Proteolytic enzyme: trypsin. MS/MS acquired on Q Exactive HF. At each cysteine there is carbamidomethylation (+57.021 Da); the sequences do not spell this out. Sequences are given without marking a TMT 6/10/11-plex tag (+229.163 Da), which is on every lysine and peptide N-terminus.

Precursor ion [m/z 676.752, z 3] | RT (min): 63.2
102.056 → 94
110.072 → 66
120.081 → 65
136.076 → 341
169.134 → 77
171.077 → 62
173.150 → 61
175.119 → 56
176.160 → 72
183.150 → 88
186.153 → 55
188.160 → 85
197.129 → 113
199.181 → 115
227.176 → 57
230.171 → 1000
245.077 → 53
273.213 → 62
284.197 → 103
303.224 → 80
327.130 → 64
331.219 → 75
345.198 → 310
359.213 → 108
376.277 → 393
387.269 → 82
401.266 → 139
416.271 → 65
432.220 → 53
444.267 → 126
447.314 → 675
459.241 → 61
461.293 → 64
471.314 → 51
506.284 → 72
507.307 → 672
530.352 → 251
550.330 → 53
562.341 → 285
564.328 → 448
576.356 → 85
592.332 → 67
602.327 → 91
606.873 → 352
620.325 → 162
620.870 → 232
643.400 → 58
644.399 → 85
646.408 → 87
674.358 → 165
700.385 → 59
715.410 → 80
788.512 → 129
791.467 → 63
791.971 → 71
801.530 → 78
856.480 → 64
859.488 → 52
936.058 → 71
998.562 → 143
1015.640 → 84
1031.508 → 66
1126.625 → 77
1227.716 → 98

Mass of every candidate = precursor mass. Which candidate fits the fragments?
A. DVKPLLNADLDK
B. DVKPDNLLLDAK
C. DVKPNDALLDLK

B
Matched b and y ions stand at 6 for A, 14 for B and 7 for C.

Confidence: 99%
Peak identities: 199.181 is int LL-CO; 227.176 is int LL; 230.171 is tag ion; 327.130 is int PDN; 345.198 is b1; 376.277 is y1; 401.266 is b3^2; 416.271 is a2; 444.267 is b2; 447.314 is y2; 507.307 is b5^2; 562.341 is y3; 564.328 is b6^2; 620.870 is b7^2; 788.512 is y5; 791.467 is b10^2; 791.971 is b10^2 13C; 801.530 is b3; 1015.640 is y7; 1227.716 is y9